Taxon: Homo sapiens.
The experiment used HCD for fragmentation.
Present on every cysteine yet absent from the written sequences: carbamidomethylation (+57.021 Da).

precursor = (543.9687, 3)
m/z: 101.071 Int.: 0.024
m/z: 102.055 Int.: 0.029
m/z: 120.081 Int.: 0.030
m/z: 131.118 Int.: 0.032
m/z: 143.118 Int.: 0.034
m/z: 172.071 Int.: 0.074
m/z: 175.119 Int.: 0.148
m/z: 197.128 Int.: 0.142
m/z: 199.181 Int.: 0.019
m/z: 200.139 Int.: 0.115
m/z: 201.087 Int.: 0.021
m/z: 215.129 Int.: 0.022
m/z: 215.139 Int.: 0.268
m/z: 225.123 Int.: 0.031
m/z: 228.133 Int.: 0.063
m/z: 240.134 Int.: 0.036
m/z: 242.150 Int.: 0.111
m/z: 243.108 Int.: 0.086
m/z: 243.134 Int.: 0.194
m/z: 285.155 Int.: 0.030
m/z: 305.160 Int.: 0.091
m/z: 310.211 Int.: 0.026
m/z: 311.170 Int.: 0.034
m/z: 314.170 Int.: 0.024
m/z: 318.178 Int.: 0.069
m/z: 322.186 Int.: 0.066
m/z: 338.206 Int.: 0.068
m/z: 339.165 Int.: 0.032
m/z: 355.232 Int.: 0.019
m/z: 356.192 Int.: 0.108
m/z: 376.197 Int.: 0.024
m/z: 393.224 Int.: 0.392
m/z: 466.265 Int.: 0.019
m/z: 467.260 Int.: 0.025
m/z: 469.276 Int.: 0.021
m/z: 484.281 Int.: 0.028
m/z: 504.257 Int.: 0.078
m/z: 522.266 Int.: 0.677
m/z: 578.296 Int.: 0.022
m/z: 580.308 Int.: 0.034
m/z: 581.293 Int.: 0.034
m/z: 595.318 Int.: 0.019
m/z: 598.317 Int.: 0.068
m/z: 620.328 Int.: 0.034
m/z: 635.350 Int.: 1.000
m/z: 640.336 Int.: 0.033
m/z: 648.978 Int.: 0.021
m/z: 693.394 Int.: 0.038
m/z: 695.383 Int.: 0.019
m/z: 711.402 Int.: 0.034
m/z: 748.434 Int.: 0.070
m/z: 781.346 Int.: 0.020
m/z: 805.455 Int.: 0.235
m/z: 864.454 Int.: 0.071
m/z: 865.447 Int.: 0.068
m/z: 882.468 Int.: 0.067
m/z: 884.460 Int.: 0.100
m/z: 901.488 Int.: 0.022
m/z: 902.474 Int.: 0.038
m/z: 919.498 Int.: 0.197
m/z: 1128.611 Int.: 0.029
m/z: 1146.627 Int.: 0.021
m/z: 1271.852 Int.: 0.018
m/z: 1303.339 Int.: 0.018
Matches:
1. QLLQ[+0.9840]NINGIIEAFR [50%]
2. Q[+0.9840]LLQNINGIIEAFR [45%]
Taxon: Homo sapiens
Annotated peaks (top candidate): 635.350 (y5); 522.266 (y4); 393.224 (y3); 215.139 (internal LQ[+0.9840]-CO); 805.455 (y7); 919.498 (y8); 243.134 (internal LQ[+0.9840]); 175.119 (y1); 200.139 (internal NI-CO); 242.150 (b2); 305.160 (y2-NH3); 504.257 (y4-H2O); 172.071 (internal NG); 864.454 (b8-H2O); 748.434 (y6); 318.178 (y5 2+); 338.206 (b3-NH3); 598.317 (b5); 865.447 (b8-NH3); 882.468 (b8); 322.186 (y2); 228.133 (internal NI); 693.394 (b6-H2O); 902.474 (y8-NH3); 580.308 (b5-H2O); 711.402 (b6); 581.293 (b5-NH3); 225.123 (b2-NH3); 120.081 (imm. F); 285.155 (internal ING); 102.055 (imm. E); 1128.611 (y10-H2O); 484.281 (b4); 101.071 (a1); 314.170 (internal IEA); 376.197 (y3-NH3); 901.488 (y8-H2O); 1146.627 (y10); 201.087 (internal EA); 355.232 (b3); 466.265 (b4-H2O)